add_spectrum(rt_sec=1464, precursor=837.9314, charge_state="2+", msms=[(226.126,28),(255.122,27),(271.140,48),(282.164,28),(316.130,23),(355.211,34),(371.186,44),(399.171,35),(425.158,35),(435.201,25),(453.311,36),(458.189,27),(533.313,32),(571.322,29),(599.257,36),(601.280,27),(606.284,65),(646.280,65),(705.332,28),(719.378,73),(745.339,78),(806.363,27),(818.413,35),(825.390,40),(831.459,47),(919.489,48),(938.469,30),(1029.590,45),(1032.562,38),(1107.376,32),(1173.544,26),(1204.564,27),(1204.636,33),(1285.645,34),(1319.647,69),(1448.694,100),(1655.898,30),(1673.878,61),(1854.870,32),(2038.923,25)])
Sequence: LLEDGDLTVIGDRGTT
Match confidence: confident
Modifications: none
Elemental formula: C70H119N19O28
Error: +0.6 ppm
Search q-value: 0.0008
Protein match: ATP-binding cassette sub-family C member 4 (ABCC4, O15439)
Location: 519-534
Taxon: Homo sapiens
Peak identities: y6 = 606.284 | y7 = 719.378 | y8 = 818.413 | y9 = 919.489 | y10 = 1032.562 | y12 = 1204.636 | y13 = 1319.647 | y14 = 1448.694 | b9-H2O = 938.469

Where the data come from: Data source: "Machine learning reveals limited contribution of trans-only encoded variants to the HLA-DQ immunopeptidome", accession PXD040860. Source organism: Homo sapiens. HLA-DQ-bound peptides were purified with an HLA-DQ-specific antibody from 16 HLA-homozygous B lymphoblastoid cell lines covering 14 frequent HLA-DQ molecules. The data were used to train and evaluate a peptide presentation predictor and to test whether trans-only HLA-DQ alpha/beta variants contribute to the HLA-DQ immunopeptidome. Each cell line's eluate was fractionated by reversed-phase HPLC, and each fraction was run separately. Conditions of this sample: run type: fraction series; strain: IHW09031; material: HLA-homozygous B lymphoblastoid cells; medium: RPMI with 15% fetal bovine serum and sodium pyruvate; extract: HLA-DQ-bound peptides (SPVL3 antibody affinity eluate); fraction: RP-HPLC fraction 21. The peptides under study were measured in the absence of a protease digestion step. Acquisition was done on TripleTOF 5600.